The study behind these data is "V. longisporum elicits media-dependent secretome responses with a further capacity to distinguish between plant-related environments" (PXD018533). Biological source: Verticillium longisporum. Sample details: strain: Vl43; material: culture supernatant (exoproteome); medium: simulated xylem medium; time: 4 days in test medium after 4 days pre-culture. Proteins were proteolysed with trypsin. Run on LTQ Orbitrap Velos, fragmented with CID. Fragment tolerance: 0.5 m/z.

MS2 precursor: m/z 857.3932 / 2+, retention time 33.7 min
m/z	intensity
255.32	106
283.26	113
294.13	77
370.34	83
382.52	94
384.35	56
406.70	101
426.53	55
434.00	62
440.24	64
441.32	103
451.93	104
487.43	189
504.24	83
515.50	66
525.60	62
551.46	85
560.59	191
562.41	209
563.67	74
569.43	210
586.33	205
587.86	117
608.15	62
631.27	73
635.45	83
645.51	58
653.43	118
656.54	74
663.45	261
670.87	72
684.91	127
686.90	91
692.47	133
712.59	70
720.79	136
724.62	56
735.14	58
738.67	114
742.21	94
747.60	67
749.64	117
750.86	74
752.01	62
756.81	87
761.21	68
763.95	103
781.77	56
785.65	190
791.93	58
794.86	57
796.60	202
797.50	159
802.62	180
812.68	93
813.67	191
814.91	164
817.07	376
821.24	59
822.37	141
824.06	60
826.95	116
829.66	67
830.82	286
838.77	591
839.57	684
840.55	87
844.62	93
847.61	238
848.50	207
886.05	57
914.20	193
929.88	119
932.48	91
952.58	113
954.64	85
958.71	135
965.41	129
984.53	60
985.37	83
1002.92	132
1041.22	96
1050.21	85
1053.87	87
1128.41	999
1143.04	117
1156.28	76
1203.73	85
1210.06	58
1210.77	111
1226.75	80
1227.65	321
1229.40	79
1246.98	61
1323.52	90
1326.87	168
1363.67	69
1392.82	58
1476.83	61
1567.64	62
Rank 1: SDGQVVSSDTYADLEK [secure, 99%]
Modifications: none; Formula: C71H112N18O31; Precursor error: -1.3 ppm; Explained intensity: 28%; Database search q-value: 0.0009; Measured neutral mass: 1712.772 Da
Identified fragments:
1128.41: y10
839.57: y7
1227.65: y11
569.43: b6-NH3
586.33: b6
487.43: b5 or y4-NH3
1326.87: y12
738.67: y6
1210.77: b12 or y11-NH3
840.55: y7 M+1
756.81: y14(2+)
954.64: y8
504.24: y4
370.34: b4-H2O
656.54: b7-NH3
1567.64: b15
645.51: a7